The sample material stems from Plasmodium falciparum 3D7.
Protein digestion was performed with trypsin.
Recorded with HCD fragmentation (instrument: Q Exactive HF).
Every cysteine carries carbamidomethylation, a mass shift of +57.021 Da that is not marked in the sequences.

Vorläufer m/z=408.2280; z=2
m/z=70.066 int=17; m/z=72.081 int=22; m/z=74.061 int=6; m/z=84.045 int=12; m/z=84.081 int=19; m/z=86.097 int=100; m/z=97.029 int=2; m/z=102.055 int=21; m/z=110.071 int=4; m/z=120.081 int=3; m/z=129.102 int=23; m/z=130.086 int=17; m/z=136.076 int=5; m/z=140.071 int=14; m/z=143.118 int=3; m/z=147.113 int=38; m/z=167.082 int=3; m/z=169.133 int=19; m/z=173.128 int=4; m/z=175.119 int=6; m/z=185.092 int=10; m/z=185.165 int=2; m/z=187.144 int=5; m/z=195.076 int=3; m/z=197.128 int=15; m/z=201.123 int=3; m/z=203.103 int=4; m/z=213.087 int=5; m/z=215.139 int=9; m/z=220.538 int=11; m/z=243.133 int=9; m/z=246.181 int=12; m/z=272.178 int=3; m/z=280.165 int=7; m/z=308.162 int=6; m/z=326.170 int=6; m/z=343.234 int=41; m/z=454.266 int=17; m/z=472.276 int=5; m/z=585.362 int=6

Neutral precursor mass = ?
M = (m/z − 1.00728) × 2 = 814.441 Da.

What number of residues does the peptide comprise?
Its length is 7 residues.

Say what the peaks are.
147.113  y1
246.181  y2
343.234  y3
472.276  y4
585.362  y5
129.102  y1-H2O
130.086  y1-NH3
454.266  y4-H2O
213.087  b2-H2O
326.170  b3-H2O
102.055  a1
203.103  a2
169.133  internal PV-CO
187.144  internal TL-CO
197.128  internal PV
215.139  internal TL
243.133  internal LE
70.066  immonium P
72.081  immonium V
74.061  immonium T
84.045  immonium E-H2O
84.081  immonium K-NH3
86.097  immonium L/I

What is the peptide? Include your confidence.
ETLEPVK 99%

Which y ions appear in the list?
y1, y2, y3, y4 and y5.

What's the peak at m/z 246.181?
The signal at m/z 246.181 corresponds to y2, namely the last 2 residues (VK), charge 1+.